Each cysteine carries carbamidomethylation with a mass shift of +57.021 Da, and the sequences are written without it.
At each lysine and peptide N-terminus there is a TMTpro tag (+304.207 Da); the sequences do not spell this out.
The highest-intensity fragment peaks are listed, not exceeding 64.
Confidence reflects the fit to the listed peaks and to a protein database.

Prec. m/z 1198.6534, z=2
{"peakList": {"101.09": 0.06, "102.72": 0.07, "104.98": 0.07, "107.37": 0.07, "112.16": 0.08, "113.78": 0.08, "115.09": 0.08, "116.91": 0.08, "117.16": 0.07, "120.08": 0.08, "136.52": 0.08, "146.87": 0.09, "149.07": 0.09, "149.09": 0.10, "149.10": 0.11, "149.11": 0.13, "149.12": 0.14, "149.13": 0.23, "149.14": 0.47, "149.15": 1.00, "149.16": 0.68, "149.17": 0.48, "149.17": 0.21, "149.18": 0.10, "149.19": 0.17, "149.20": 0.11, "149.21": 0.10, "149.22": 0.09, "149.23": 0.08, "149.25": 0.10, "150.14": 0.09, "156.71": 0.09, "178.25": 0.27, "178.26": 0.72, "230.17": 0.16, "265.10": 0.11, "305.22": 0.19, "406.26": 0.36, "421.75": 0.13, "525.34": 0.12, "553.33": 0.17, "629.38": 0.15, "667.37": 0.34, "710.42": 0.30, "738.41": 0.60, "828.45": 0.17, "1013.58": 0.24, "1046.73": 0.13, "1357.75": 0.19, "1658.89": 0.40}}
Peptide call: TFGGAPGFSLGSPLSSPVFPR[+14.0157] (0.35); alternatively something unlisted (0.65)
Ion assignments: {"immonium F": 120.08, "whole tag": 305.22, "b1": 406.26, "a2": 525.34, "b2": 553.33, "y5": 629.38, "b4": 667.37, "a5": 710.42, "b5": 738.41, "y9": 1013.58, "y13": 1357.75, "y16": 1658.89}

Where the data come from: Sample source (organism): Mus musculus. The protease used was trypsin. For these measurements the instrument was Orbitrap Fusion Lumos and fragmentation was done by HCD.